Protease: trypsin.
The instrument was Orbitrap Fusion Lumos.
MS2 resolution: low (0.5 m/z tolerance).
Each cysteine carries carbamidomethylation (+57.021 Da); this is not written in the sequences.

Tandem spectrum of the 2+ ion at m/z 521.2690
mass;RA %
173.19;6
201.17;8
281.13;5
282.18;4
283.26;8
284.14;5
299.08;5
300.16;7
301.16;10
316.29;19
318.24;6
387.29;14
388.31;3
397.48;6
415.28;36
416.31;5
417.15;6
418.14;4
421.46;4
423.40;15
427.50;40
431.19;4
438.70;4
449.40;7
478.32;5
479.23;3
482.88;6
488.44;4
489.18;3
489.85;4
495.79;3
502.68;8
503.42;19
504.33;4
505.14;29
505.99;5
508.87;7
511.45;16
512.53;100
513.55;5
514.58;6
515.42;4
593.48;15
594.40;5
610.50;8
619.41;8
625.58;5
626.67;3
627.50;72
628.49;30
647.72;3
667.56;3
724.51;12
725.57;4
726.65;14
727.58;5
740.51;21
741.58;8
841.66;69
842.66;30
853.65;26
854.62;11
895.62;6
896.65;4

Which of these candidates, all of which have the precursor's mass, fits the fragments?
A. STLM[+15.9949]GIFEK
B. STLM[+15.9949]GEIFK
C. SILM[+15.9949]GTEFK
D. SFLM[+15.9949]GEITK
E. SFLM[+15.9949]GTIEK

A, STLM[+15.9949]GIFEK. b and y ions matched: 9 for A, 7 for B, 6 for C, 2 for D and 2 for E.

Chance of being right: 98%
What each peak is: y3 423.40 | y5 593.48 | y6 740.51 | y7 853.65 | y7^2+ 427.50 | b4 449.40 | b6 619.41 | b8 895.62 | b5-18 488.44 | p-18^2+ 512.53 | y5 iso1 594.40 | y6 iso1 741.58 | y7 iso1 854.62